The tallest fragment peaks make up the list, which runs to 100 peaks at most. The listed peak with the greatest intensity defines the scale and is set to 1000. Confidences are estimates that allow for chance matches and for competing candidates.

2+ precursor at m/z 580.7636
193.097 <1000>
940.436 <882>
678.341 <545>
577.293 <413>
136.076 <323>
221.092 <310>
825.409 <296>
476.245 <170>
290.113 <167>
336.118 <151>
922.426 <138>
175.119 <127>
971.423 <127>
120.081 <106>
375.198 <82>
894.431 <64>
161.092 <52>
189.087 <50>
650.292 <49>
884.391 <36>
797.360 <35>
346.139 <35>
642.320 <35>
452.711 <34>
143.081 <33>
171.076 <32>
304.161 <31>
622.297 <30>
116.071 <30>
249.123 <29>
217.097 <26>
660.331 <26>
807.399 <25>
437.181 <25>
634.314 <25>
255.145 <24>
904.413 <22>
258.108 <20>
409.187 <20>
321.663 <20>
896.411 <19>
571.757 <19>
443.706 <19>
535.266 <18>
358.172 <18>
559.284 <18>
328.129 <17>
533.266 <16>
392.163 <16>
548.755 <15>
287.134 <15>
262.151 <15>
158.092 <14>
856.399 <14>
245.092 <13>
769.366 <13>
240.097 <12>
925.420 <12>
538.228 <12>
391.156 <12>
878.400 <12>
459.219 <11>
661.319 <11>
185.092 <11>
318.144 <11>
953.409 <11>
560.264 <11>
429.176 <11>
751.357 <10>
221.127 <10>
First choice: GYN(+0.98)FTTTAER
Match confidence: 0.99
Other candidates: n/a
Modifications: deamidation on N3
Calculated mass: 1159.5146 Da
Explained intensity: 79%
Bonds covered: 8 of 9
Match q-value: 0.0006
Measured neutral mass: 1159.513 Da
Order taken from the database: G1-Y2
What each peak is: 175.119 [y1+] | 304.161 [y2+] | 375.198 [y3+] | 476.245 [y4+] | 577.293 [y5+] | 678.341 [y6+] | 825.409 [y7+] | 940.436 [y8+] | 221.092 [b2+] | 336.118 [b3+] | 158.092 [y1-NH3+] | 287.134 [y2-NH3+] | 358.172 [y3-NH3+] | 459.219 [y4-NH3+] | 559.284 [y5-H2O+] | 560.264 [y5-NH3+] | 660.331 [y6-H2O+] | 661.319 [y6-NH3+] | 807.399 [y7-H2O+] | 922.426 [y8-H2O+] | 193.097 [a2+] | 571.757 [prec-H2O++] | 221.127 [FT-CO internal] | 249.123 [FT internal] | 120.081 [F immonium] | 136.076 [Y immonium]

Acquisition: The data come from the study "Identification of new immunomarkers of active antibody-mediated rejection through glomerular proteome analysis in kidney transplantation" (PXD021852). Species sampled: Homo sapiens. Experimental condition: material: laser-microdissected glomeruli from FFPE kidney allograft biopsy. Protease: trypsin. The instrument was Orbitrap Fusion Lumos.